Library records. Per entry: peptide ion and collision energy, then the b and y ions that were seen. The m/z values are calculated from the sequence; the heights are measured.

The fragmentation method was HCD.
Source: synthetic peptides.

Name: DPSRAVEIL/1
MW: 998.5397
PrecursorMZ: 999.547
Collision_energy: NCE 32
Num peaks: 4
755.368 30 b7
787.467 20 y7
868.452 20 b8
884.520 999 y8

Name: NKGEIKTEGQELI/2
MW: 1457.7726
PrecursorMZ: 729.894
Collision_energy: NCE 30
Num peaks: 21
132.102 106 y1
243.145 298 b2
245.186 308 y2
300.167 96 b3
429.209 287 b4
542.293 510 b5
543.283 181 b10++
607.804 999 b11++
664.346 872 b12++
670.388 149 b6
672.872 96 y12++
771.436 53 b7
789.399 42 y7
900.479 149 b8
917.494 181 y8
957.500 42 b9
1030.578 149 y9
1085.559 361 b10
1159.620 85 y10
1214.601 287 b11
1216.642 510 y11

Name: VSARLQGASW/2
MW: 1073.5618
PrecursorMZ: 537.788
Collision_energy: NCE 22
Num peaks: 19
187.108 80 b2
205.097 699 y1
292.129 999 y2
363.166 30 y3
392.227 60 b8++
414.246 40 b4
420.188 130 y4
435.743 150 b9++
488.254 30 y9++
527.330 70 b5
548.246 40 y5
655.389 220 b6
661.330 10 y6
712.410 50 b7
783.447 480 b8
817.432 20 y7
870.479 420 b9
888.469 70 y8
975.501 60 y9

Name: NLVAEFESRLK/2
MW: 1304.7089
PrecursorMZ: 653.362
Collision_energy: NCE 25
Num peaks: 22
147.113 110 y1
228.134 939 b2
260.197 90 y2
327.203 839 b3
398.240 170 b4
416.298 30 y3
454.745 20 y7++
490.264 130 y8++
503.330 170 y4
523.767 80 b9++
527.282 100 b5
539.798 749 y9++
596.340 140 y10++
632.373 160 y5
674.351 30 b6
779.441 310 y6
803.393 20 b7
908.484 300 y7
979.521 999 y8
1046.526 60 b9
1078.589 450 y9
1159.611 80 b10

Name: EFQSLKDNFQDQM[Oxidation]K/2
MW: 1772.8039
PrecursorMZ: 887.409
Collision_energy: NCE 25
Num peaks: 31
147.113 140 y1
277.118 105 b2
294.148 403 y2
405.177 508 b3
422.207 614 y3
492.209 280 b4
537.234 526 y4
585.266 70 y9++
605.293 350 b5
641.808 88 y10++
665.292 228 y5
676.810 193 b11++
685.324 315 y11++
733.388 70 b6
740.839 403 b12++
749.354 648 y12++
812.361 245 y6
814.357 228 b13++
822.888 614 y13++
848.415 438 b7
926.404 683 y7
962.458 140 b8
1041.431 876 y8
1109.526 193 b9
1169.526 999 y9
1237.585 245 b10
1282.610 298 y10
1352.612 929 b11
1369.642 561 y11
1480.670 245 b12
1627.706 53 b13

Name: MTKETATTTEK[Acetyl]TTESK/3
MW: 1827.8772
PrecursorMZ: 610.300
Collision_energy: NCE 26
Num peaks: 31
147.113 90 y1
233.095 130 b2
234.145 400 y2
283.145 20 y5++
331.663 20 b6++
361.190 20 b3
363.187 130 y3
368.198 220 y6++
382.186 90 b7++
432.719 190 y7++
464.235 330 y4
483.243 529 y8++
490.233 30 b4
533.767 170 y9++
547.755 50 b10++
565.283 819 y5
584.291 60 y10++
591.281 90 b5
632.808 60 b11++
662.318 230 b6
683.332 60 b12++
735.388 909 y6
763.365 320 b7
798.377 30 b14++
798.902 140 y14++
849.426 200 y15++
864.431 999 y7
965.461 759 b9
1066.526 240 y9
1094.503 90 b10
1167.574 20 y10

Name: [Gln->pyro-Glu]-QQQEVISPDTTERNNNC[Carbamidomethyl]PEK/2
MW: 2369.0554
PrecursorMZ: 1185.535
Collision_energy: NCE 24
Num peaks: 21
368.156 120 b3
373.208 509 y3
497.199 480 b4
533.239 90 y4
596.267 999 b5
647.282 80 y5
681.807 80 y11++
709.352 679 b6
787.847 220 y13++
796.384 230 b7
831.363 410 y14++
887.905 270 y15++
937.439 360 y16++
1001.960 160 y17++
1031.469 200 y8
1065.990 110 y18++
1362.607 410 y11
1574.686 300 y13
1661.718 370 y14
1774.802 80 y15
1997.862 120 b17